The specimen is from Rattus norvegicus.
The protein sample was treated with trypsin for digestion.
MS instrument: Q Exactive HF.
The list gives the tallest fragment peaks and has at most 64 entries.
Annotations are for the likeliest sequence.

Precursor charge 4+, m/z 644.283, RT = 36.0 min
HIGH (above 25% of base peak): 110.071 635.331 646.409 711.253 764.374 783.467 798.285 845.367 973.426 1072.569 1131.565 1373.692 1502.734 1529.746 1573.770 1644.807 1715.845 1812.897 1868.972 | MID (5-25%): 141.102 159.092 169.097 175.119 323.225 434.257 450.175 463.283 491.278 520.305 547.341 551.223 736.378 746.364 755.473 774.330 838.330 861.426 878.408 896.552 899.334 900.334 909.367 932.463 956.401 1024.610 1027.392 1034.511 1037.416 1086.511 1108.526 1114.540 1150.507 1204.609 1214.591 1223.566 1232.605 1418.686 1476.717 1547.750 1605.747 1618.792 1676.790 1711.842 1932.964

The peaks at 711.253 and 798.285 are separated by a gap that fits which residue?
The residue mass of serine (S) is 87.032, which matches the gap of 87.032.

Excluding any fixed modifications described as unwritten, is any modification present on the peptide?
Yes, it has a TMTpro tag on the N-terminus, carbamidomethylation on C1, carbamidomethylation on C15 and carbamidomethylation on C17.

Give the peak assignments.
175.119 y1+ | 450.175 y3+ | 551.223 y4+ | 711.253 y5+ | 798.285 y6+ | 899.334 y7+ | 1027.392 y9+ | 1232.605 b8+ | 1418.686 b9+ | 1214.591 b8-H2O+ | 1204.609 a8+ | 110.071 H immonium | 159.092 W immonium

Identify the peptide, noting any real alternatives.
(+304.21)-C(+57.02)PPHSYSVWEGATSC(+57.02)TC(+57.02)DR, confident

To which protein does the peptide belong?
receptor protein-tyrosine kinase (Epha4, D3ZZK3), residues 293 to 311.

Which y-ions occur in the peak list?
y1, y3, y4, y5, y6, y7 and y9.

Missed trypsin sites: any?
It has none.

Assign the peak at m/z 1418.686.
The peak at m/z 1418.686 is the ion b9+, which here means the first 9 residues (CPPHSYSVW), charge 1+.